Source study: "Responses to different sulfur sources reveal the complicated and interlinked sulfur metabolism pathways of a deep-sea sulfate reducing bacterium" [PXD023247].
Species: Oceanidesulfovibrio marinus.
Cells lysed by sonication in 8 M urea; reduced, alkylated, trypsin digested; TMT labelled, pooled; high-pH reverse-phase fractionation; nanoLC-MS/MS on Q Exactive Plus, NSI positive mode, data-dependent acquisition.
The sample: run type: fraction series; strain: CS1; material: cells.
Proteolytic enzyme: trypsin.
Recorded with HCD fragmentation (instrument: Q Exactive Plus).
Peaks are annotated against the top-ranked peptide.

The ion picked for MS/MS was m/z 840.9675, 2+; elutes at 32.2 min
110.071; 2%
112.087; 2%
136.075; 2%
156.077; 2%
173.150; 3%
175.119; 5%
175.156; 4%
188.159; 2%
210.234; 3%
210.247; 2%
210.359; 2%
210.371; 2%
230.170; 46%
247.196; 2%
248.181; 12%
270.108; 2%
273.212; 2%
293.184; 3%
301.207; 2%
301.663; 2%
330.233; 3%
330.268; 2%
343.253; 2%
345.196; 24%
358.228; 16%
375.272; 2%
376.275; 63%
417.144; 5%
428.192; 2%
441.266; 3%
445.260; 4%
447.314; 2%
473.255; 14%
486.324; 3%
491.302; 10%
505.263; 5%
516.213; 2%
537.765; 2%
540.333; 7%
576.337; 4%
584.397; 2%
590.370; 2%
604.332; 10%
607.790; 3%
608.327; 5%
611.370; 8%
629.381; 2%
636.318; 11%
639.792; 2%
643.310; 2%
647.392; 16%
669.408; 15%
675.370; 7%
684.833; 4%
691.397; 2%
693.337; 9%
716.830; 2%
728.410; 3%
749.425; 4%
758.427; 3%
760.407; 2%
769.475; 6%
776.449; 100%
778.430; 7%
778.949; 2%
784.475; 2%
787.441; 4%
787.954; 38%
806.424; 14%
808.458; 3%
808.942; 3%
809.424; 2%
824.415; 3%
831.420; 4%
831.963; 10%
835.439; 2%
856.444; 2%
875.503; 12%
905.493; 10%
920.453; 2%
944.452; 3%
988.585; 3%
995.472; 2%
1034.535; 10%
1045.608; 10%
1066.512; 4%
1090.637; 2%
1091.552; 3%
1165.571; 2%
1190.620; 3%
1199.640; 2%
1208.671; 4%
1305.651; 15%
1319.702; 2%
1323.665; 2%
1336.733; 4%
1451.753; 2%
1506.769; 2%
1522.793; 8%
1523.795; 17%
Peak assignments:
y1 376.275
y2 491.302
y3 590.370
y4 647.392
y6 875.503
y7 988.585
y8 1045.608
y9 1208.671
y10 1336.733
b1 345.196
b2 473.255
b3 636.318
b4 693.337
b5 806.424
b6 905.493
b7 1034.535
b8 1091.552
b9 1190.620
b10 1305.651
y4-H2O 629.381
y5-H2O 758.427
y10-NH3 1319.702
a2 445.260
a3 608.327
a5 778.430
parent-H2O²⁺ 831.963
imm Y 136.075
intact tag 230.170
Proposed peptide: [TMT6plex]-DQYGIVEGVDK[TMT6plex] (prob. 0.99)
Mods: a TMT 6/10/11-plex tag on the N-terminus and a TMT 6/10/11-plex tag on K11
Chemical formula: C69[13C]8H123N15[15N]2O24
Theoretical neutral mass: 1679.9136 Da
Precursor error: +4.1 ppm
Matched intensity: 45%
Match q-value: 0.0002
Source protein: NADH-quinone oxidoreductase subunit B (nuoB, A0A6P1ZN19)
Residues: 122-132
Organism: Oceanidesulfovibrio marinus
Stretches of unproven order: none